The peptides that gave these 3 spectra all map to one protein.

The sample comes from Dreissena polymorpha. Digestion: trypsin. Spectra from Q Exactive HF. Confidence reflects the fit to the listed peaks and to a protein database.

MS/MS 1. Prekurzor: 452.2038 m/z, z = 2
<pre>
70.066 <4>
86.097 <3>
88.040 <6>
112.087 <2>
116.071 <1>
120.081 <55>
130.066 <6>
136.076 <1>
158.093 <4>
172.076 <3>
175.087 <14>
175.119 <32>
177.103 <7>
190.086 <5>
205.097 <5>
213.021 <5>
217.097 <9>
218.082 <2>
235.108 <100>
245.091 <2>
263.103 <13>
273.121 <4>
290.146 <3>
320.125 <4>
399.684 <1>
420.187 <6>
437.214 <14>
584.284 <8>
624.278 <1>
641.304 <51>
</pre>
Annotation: 175.119: y1 +R, 290.146: y2 +D, 437.214: y3 +F, 584.284: y4 +F, 641.304: y5 +G, 263.103: b2 +DF, 320.125: b3 +G, 158.093: y1-NH3, 273.121: y2-NH3, 420.187: y3-NH3, 624.278: y5-NH3, 245.091: b2-H2O, 88.040: a1, 235.108: a2, 177.103: FG-CO internal, 205.097: FG internal, 112.087: immonium R-NH3, 120.081: immonium F
Best hit: DFGFFDR, probability 99%

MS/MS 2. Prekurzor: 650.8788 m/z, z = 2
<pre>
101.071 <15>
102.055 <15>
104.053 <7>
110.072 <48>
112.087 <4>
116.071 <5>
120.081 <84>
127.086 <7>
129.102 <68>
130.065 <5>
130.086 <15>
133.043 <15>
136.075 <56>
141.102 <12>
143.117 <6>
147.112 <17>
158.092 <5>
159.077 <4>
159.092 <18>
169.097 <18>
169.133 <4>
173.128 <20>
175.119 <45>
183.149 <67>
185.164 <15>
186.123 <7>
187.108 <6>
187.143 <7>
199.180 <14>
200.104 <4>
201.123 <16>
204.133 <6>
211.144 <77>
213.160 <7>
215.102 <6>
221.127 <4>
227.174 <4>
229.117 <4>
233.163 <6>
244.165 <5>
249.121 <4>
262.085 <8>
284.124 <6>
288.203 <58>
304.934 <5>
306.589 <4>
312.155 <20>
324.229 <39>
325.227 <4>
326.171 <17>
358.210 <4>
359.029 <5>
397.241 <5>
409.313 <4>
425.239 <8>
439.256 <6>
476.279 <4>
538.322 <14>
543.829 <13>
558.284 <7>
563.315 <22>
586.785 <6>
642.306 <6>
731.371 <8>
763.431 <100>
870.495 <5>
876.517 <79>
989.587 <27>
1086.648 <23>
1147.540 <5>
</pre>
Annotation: 175.119: y1 +R, 476.279: y4 +TLS, 563.315: y5 +S, 763.431: y7 +LS, 876.517: y8 +L, 1086.648: y10 +PL, 543.829: y10²⁺, 215.102: b2 +VD, 312.155: b3 +P, 425.239: b4 +L, 538.322: b5 +L, 158.092: y1-NH3, 358.210: y3-NH3, 187.108: a2, 397.241: a4, 324.229: PLL internal, 326.171: DPL internal, 439.256: DPLL internal, 112.087: immonium R-NH3
Best hit: VDPLLLSSTLSR, probability 99%

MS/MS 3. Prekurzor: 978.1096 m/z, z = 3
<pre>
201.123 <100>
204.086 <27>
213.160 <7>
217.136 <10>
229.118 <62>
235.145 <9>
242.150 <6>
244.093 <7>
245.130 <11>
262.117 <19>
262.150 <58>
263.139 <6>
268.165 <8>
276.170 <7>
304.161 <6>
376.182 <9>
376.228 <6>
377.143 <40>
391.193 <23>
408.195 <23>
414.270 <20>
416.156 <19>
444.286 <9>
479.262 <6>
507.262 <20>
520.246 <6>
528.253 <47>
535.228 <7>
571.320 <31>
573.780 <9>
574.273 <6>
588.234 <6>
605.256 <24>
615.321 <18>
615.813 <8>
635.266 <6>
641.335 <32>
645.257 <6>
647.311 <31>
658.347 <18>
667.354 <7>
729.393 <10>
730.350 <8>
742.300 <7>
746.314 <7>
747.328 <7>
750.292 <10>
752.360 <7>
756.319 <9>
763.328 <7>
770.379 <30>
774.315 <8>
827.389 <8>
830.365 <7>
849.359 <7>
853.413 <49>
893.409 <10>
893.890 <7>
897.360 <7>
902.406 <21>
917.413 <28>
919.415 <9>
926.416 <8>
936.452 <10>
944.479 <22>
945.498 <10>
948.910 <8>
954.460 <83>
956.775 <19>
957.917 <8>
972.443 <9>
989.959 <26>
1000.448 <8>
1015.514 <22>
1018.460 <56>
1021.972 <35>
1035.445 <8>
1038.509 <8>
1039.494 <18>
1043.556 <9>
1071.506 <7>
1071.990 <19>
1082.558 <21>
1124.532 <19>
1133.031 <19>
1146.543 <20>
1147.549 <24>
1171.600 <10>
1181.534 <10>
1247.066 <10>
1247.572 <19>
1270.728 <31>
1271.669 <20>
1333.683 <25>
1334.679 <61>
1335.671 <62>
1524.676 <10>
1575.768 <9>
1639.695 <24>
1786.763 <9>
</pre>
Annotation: 262.150: y2 +SR, 391.193: y3 +E, 528.253: y4 +H, 641.335: y5 +L, 770.379: y6 +E, 917.413: y7 +M(ox), 1018.460: y8 +T, 1146.543: y9 +K, 573.780: y9²⁺, 647.311: y10²⁺ +F, 893.409: y14²⁺, 1021.972: y16²⁺ +KE, 1071.506: y17²⁺ +V, 229.118: b2 +DL, 376.182: b3 +F, 605.256: b5 +ND, 1147.549: b9, 574.273: b9²⁺, 1524.676: b12 +FDD, 1639.695: b13 +D, 1786.763: b14 +F, 893.890: b14²⁺, 957.917: b15²⁺ +K, 752.360: y6-H2O, 853.413: y7-CH4SO, 954.460: y8-CH4SO, 1000.448: y8-H2O, 1082.558: y9-CH4SO, 615.321: y10-CH4SO²⁺, 989.959: y16-CH4SO²⁺, 1039.494: y17-CH4SO²⁺, 588.234: b5-NH3, 774.315: b6-NH3, 948.910: b15-H2O²⁺, 201.123: a2, 956.775: prec-CH4SO³⁺, 972.443: prec-NH3³⁺, 377.143: FND internal, 416.156: NDW internal
Best hit: DLFNDWVKEFDDDFKTM(ox)ELHESR, probability 99%

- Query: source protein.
  SHSP domain-containing protein (DPMN_013538, A0A9D4S2L9).

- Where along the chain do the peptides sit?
  DFGFFDR (12-18), DLFNDWVKEFDDDFKTMELHESR (21-43), VDPLLLSSTLSR (135-146).

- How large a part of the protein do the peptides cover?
  That is 42 of 176 residues, so 24%.